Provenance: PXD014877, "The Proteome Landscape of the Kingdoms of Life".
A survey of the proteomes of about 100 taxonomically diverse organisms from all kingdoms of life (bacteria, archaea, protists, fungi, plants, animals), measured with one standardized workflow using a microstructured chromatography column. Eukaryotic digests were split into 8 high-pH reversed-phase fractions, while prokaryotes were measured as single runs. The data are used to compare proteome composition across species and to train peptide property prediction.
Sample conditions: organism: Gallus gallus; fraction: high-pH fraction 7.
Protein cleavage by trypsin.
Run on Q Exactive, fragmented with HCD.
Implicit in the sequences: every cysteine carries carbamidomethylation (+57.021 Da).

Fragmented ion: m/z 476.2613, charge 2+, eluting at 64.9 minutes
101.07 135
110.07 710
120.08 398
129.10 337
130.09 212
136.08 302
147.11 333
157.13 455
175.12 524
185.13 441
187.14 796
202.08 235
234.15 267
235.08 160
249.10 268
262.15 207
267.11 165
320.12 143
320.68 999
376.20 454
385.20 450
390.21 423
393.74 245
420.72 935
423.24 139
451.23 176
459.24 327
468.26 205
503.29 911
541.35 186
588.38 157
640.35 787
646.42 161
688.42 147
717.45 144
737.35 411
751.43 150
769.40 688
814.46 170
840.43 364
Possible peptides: {"M[Oxidation]SASVLLSK": "probable"}
Modified residues: oxidation on M1 | Elemental formula: C40H74N10O14S | Theoretical neutral mass: 950.5107 Da | Precursor error: -2.8 ppm | Intensity explained: 13% | Backbone bonds with an ion: 4 of 8 | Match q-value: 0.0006 | Protein: Protein unc-45 homolog A (UNC45A, A0A1D5P9T4)
Explained peaks: 147.11 (y1 +K); 234.15 (y2 +S); 646.42 (y6); 717.45 (y7 +A); 235.08 (b2 +M[Oxidation]S); 129.10 (y1-H2O); 130.09 (y1-NH3); 393.74 (y8-H2O++)